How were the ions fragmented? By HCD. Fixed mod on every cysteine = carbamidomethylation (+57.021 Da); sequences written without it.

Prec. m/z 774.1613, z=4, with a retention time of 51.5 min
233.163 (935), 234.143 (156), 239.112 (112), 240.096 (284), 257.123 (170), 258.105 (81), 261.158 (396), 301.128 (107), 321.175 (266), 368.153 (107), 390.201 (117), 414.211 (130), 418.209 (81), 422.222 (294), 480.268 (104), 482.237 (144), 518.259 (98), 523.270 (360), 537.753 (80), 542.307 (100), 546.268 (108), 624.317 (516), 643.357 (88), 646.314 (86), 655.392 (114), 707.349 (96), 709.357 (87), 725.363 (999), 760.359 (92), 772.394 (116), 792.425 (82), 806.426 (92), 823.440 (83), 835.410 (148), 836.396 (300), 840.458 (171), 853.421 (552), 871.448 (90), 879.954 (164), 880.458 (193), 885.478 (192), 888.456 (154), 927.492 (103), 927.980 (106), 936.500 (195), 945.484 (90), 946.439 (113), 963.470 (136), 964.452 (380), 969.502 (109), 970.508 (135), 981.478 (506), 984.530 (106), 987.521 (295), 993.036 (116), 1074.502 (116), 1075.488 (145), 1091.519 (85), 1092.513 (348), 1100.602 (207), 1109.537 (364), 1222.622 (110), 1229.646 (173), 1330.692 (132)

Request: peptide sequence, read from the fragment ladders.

The precursor is at m/z 774.1613, its charge is 4+, and its neutral mass is 3092.616 Da.

y series, C-terminal end first, starting from the mass of water plus a proton (19.018):
y2 234.143: +215.125 = a mass that would fit K + S
y3 321.175: +87.032 = S
y4 422.222: +101.047 = T
y5 523.270: +101.048 = T
y6 624.317: +101.047 = T
y7 725.363: +101.046 = T
y8 853.421: +128.058 = Q
y9 981.478: +128.057 = Q
y10 1109.537: +128.059 = Q
y11 1222.622: +113.085 = L/I
What is left from the last y ion to MH+: 1871.00 = an unread stretch

b-ion ladder, read starting at the N-terminus, from a single proton (1.007):
b2 261.158: +260.151 = a mass that would fit F + L/I
b3 390.201: +129.043 = E
b4 518.259: +128.058 = Q
b5 646.314: +128.055 = Q
b6 760.359: +114.045 = N
b7 888.456: +128.097 = K
b8 987.521: +99.065 = V
b9 1100.602: +113.081 = L/I
b10 1229.646: +129.044 = E
b11 1330.692: +101.046 = T

Given the precursor mass, the b ion at 1330.692 and the y ion at 1222.622 break bonds that are 541.32 apart: an unread stretch

Partial sequence: <260.151>EQQNKVLET<541.32>LQQQTTTTS<215.125>. L stands for leucine or isoleucine, which have the same mass.

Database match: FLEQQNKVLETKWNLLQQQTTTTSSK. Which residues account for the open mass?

FL accounts for the 260.151 gap (calc. 260.152).
KWNL accounts for the 541.32 gap (calc. 541.301).
SK accounts for the 215.125 gap (calc. 215.127).
The whole peptide comes to 3092.614 Da, against 3092.616 measured.

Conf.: 0.99
Ions assigned: {"y(7)": 725.363, "a(2)": 233.163, "y(8)": 853.421, "y(6)": 624.317, "y(9)": 981.478, "b(2)": 261.158, "y(9)-NH3": 964.452, "y(10)": 1109.537, "y(5)": 523.270, "y(10)-NH3": 1092.513, "y(8)-NH3": 836.396, "b(8)": 987.521, "y(4)": 422.222, "int(EQ-H2O)": 240.096, "y(3)": 321.175, "b(9)": 1100.602, "b(15)++": 936.500, "b(14)++ isotope": 880.458, "b(10)": 1229.646, "int(QQ)": 257.123, "b(14)++": 879.954, "y(2)": 234.143, "b(7)": 888.456, "y(8)-H2O": 835.410, "y(9)-H2O++": 482.237, "y(9)-H2O": 963.470, "b(11)": 1330.692, "int(WNL)": 414.211, "b(3)": 390.201, "b(16)++": 993.036, "y(11)": 1222.622, "b(8)-H2O": 969.502, "y(10)-H2O++": 546.268, "int(WN)": 301.128, "b(15)-NH3++": 927.980, "b(16)-NH3++": 984.530, "b(15)-H2O++": 927.492, "int(KWNL)": 542.307, "b(4)": 518.259, "y(7)-H2O": 707.349, "b(6)": 760.359, "b(14)-NH3++": 871.448, "b(5)": 646.314, "y(10)-H2O": 1091.519, "y(8)-H2O++": 418.209, "int(EQ)": 258.105}